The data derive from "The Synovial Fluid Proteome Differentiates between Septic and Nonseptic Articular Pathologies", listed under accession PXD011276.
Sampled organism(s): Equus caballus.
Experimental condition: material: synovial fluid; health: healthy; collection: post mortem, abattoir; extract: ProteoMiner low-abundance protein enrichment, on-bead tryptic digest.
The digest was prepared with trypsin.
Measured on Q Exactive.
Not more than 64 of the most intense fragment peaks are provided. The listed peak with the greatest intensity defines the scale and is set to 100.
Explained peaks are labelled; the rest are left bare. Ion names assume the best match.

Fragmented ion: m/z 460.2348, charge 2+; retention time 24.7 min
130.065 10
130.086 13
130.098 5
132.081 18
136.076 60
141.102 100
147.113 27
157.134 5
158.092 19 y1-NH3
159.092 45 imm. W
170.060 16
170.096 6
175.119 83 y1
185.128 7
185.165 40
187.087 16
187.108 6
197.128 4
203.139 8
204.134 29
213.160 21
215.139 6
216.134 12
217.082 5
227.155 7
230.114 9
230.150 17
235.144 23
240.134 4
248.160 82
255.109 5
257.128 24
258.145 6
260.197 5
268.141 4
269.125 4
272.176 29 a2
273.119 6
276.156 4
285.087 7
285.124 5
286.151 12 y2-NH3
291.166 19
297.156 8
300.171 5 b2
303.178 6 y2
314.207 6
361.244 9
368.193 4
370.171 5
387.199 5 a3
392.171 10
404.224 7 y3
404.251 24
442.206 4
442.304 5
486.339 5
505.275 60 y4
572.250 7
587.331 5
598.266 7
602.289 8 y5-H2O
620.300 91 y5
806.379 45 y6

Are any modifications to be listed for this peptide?
No, nothing to report.

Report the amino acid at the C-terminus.
Arginine, written R.

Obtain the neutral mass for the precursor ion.
918.455 Da, which is the difference m/z − 1.00728 multiplied by 2.

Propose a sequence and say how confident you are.
IWDTTQR
Estimated confidence: confident

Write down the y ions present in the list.
y1, y2, y3, y4, y5 and y6.

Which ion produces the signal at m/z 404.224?
At m/z 404.224: y3, corresponding to the last 3 residues (TQR), charge 1+.